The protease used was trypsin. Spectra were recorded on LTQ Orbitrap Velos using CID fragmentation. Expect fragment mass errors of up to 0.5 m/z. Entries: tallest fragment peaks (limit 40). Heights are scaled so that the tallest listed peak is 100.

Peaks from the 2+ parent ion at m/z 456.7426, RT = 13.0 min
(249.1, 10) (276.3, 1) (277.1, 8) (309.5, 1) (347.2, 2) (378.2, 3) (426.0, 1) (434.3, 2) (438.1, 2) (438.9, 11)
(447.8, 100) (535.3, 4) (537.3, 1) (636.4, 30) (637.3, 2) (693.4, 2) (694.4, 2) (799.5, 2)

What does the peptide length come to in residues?
8 amino acid residues.

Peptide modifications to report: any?
Nope.

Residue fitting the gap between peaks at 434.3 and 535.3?
Delta = 101.0; match: threonine (T) (residue mass 101.0).

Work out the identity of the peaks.
347.2,y3
434.3,y4
535.3,y5
636.4,y6
277.1,b2
378.2,b3
249.1,a2
447.8,precursor-H2O++

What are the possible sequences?
IYTTSATR
How sure: 0.99

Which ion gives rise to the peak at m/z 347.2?
At m/z 347.2: y3, corresponding to the last 3 residues (ATR), charge 1+.

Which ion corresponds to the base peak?
For m/z 447.8, the assignment is precursor-H2O++: the whole peptide after loss of water.

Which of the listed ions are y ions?
y3, y4, y5 and y6.